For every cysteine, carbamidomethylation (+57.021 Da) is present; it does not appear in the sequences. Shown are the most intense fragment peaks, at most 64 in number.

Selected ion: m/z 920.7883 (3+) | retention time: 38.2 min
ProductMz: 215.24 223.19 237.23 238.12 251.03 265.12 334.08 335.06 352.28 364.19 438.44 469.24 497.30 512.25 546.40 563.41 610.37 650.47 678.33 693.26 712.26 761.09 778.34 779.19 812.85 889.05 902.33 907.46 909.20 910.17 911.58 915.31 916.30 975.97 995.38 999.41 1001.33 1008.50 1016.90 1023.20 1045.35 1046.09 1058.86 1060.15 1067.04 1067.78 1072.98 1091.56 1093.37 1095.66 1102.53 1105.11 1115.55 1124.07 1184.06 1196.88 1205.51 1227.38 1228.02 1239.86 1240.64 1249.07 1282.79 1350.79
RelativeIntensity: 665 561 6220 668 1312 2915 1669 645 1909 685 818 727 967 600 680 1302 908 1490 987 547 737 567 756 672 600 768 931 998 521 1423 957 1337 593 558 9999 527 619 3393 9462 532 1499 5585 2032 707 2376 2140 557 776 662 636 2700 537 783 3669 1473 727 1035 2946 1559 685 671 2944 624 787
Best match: TYSYLTPDLWK[Carbamyl]EEALEKSPYQR
Chance of being right: 0.80
Annotated peaks: y4 at 563.41, y5 at 650.47, y6 at 778.34, y7 at 907.46, y9 at 1091.56, y12^2+ at 761.09, y16^2+ at 1016.90, y16^3+ at 678.33, y17^2+ at 1067.04, y18^2+ at 1124.07, y19^2+ at 1205.51, y20^2+ at 1249.07, b2 at 265.12, b3 at 352.28, y20-H2O^2+ at 1239.86, b3-H2O at 334.08, b4-H2O at 497.30, b5-H2O at 610.37, a2 at 237.23

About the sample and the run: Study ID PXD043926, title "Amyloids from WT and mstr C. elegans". This sample is of Caenorhabditis elegans origin. Experimental condition: strain: N2; genotype: wild type; material: whole worms; time: young adult; extract: amyloid enrichment (water-recovered, NaCl-precipitated insoluble fraction). The protein sample was treated with trypsin for digestion. Mass spectrometer Orbitrap Fusion Lumos, fragmentation HCD. Fragments were measured at unit resolution, so match them within 0.5 m/z.